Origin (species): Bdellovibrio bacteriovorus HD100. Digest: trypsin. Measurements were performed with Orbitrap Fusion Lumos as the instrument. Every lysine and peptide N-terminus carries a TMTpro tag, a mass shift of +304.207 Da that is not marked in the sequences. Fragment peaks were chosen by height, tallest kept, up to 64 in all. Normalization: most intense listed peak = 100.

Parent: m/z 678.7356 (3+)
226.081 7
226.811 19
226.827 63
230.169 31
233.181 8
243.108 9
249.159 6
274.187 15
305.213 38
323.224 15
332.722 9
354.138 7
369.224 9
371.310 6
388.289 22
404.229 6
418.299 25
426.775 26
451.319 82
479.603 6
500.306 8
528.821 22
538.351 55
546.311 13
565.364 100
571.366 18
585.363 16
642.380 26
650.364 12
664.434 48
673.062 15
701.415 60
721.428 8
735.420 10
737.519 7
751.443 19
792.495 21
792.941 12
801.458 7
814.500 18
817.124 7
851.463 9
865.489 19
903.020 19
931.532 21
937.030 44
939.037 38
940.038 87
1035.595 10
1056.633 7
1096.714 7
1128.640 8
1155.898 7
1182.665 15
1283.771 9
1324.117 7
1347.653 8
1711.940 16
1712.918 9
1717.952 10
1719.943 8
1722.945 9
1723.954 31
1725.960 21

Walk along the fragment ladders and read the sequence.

The 3+ precursor at m/z 678.7356 corresponds to a neutral mass of 2033.185 Da.

y series read C-terminus first; origin at water plus a proton (19.018):
y1 451.319: +432.301 = K(+304.21)
y2 565.364: +114.045 = N
y3 751.443: +186.079 = W
y4 865.489: +114.046 = N
y6 1035.595: +170.106 = a gap that fits A + V, or G + L/I (order open)
y7 1182.665: +147.070 = F
Intact peptide (MH+) less the final y ion: 851.53 = a gap that fits D + K(+304.21), after taking off the terminal +304.21 (order open)

We read the b series from the N-terminus, starting from a proton (1.007):
b1 737.519: +736.512 = K(+304.21) with the terminal +304.21
b? 1056.633: +319.114 = unidentified residues
b? 1283.771: +227.138 = a gap that fits A + R, or L/I + N, or Q + V (order open)
Going from the last b ion to the whole peptide (MH+ minus water): 732.41 = unidentified residues

Given the precursor mass, the b ion at 737.519 and the y ion at 1182.665 break bonds that are 115.02 apart: D
Given the precursor mass, the b ion at 1056.633 and the y ion at 1035.595 break bonds that are 57.03 apart: G
Given the precursor mass, the b ion at 1056.633 and the y ion at 865.489 break bonds that are 113.08 apart: L/I

The peptide that matches is KDFGLNWNK, with a calculated mass of 2033.188 Da. These steps cannot tell L from I.

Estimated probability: 0.99
Fragment matches: 305.213 -> whole tag | 426.775 -> b(2)^2 | 451.319 -> y(1) | 500.306 -> b(3)^2 | 528.821 -> b(4)^2 | 565.364 -> y(2) | 585.363 -> b(5)^2 | 642.380 -> b(6)^2 | 673.062 -> precursor-NH3^3 | 735.420 -> b(7)^2 | 737.519 -> b(1) | 751.443 -> y(3) | 865.489 -> y(4) | 1035.595 -> y(6) | 1056.633 -> b(4) | 1182.665 -> y(7) | 1283.771 -> b(6)
Likely interfering peptide: LFVQNQGQIYSK/3 at m/z 678.39, with 538.351 -> y(2) | 664.434 -> b(3) | 701.415 -> y(3) | 792.495 -> b(4) | 814.500 -> y(4)